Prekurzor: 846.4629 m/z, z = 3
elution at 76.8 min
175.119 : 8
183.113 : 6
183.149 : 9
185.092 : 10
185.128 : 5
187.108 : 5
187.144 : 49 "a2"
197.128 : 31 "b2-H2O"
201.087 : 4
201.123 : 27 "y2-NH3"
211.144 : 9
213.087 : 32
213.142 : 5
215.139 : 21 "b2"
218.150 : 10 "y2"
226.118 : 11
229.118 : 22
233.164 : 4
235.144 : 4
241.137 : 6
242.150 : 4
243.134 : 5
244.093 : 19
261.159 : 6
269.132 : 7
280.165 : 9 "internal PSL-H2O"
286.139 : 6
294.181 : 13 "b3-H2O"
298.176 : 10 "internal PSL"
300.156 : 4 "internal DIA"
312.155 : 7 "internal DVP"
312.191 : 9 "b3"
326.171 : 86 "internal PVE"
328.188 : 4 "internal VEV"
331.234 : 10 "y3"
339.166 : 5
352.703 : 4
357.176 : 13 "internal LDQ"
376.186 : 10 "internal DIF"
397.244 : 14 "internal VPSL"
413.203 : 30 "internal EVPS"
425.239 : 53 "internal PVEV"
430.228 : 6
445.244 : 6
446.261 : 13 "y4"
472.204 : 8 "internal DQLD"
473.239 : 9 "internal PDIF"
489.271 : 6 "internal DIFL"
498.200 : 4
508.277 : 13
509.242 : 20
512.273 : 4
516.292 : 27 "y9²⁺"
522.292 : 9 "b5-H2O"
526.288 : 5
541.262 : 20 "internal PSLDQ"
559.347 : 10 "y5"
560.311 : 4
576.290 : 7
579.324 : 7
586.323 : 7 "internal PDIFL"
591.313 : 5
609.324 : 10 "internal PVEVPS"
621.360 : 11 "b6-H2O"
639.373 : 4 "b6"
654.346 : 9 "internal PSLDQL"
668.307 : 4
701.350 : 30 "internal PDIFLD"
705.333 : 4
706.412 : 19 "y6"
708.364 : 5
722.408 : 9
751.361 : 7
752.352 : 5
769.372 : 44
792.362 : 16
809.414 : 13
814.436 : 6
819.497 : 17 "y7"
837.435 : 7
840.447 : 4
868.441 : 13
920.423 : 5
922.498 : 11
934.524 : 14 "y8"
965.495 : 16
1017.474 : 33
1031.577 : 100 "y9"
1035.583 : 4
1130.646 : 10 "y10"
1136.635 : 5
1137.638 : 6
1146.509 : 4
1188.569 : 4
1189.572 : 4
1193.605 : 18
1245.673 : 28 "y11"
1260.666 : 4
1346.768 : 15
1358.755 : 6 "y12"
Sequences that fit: {"TIPVEVPSLDQLDVPDIFLDIAK": "99%"}
PTMs: none
Monoisotopic mass: 2536.3676 Da
Precursor error: -0.3 ppm
Matched intensity: 59%
Source protein: Twitching mobility protein PilT, type II/IV secretion system protein (pilT, B6EMV0)
Species: Aliivibrio salmonicida
Residues the ladder does not order: T1-I2, V4-V6, P7-Q11, A22-K23

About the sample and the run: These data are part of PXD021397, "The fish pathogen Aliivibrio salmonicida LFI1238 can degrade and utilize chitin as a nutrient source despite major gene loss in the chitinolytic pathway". The sample originates from Aliivibrio salmonicida LFI1238. The sample: strain: LFI1238; medium: minimal medium with 1% beta-chitin as sole carbon source; time: mid-exponential phase. The digesting enzyme was trypsin. Fragmentation by HCD; spectra measured on Q Exactive.